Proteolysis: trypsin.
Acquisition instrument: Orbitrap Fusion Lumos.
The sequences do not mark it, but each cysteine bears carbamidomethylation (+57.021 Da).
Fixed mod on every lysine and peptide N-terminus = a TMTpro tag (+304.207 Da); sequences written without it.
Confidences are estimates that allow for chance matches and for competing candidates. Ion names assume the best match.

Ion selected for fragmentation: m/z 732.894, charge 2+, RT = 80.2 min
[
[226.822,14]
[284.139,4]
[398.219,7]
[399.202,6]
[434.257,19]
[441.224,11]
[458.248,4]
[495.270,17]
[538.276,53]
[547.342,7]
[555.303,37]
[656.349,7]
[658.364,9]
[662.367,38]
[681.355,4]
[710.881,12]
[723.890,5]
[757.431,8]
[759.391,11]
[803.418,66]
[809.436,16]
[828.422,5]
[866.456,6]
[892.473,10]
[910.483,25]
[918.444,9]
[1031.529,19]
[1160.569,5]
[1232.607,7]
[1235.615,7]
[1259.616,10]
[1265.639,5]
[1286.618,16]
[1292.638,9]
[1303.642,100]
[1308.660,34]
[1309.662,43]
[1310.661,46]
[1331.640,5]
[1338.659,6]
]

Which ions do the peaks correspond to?
458.25 -> y3 +PWR | 555.30 -> y4 +P | 656.35 -> y5 +T | 803.42 -> y6 +F | 918.44 -> y7 +D | 1031.53 -> y8 +I | 434.26 -> b1 +E | 547.34 -> b2 +I | 662.37 -> b3 +D | 809.44 -> b4 +F | 910.48 -> b5 +T | 441.22 -> y3-NH3 | 538.28 -> y4-NH3 | 892.47 -> b5-H2O | 723.89 -> precursor-H2O++ | 284.14 -> int. PW

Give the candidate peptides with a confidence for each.
1. EIDFTPPWR: firm, 99%

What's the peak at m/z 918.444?
That peak, m/z 918.444, is y7: the last 7 residues (DFTPPWR), charge 1+.

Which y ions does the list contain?
y3, y4, y5, y6, y7 and y8.